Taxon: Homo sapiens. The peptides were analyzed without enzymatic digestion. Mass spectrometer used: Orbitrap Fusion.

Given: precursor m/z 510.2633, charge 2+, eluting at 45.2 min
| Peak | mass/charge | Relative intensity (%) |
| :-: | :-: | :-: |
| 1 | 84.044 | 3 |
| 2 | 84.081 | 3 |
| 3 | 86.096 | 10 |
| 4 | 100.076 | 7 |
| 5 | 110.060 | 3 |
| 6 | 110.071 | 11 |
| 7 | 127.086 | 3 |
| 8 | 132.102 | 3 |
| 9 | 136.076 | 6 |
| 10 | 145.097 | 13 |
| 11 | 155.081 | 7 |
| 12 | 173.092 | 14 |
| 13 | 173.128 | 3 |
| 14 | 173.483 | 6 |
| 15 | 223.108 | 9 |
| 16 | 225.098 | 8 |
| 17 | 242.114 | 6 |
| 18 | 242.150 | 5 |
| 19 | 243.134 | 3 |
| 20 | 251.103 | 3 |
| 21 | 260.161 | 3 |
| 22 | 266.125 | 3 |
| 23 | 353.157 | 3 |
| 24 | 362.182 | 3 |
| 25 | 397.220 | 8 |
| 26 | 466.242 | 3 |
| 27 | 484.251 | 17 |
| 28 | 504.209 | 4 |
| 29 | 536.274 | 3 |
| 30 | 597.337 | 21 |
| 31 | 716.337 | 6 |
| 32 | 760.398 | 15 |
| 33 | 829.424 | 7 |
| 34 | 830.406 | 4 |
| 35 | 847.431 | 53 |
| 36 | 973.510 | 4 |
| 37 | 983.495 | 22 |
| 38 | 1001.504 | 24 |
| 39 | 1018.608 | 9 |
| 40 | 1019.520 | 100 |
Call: ATSYLSHQL (almost certain)
Modifications: none
Chemical formula: C45H70N12O15
Calculated mass: 1018.5084 Da
Error: +3.6 ppm
Cleavages seen: 7 of 8
Neutral mass: 1018.512 Da
Stretches of unproven order: A1-T2
Labelled peaks: y1 (132.102), y2 (260.161), y3 (397.220), y4 (484.251), y5 (597.337), y6 (760.398), y7 (847.431), b2 (173.092), b5 (536.274), y2-H2O (242.150), y2-NH3 (243.134), y4-H2O (466.242), y7-H2O (829.424), y7-NH3 (830.406), b2-H2O (155.081), b3-H2O (242.114), a2 (145.097), parent (1019.520), int(SY-CO) (223.108), int(SH) (225.098), int(SY) (251.103), int(HQ) (266.125), int(SHQ) (353.157), imm Q-NH3 (84.044), imm L/I (86.096), imm H (110.071), imm Y (136.076)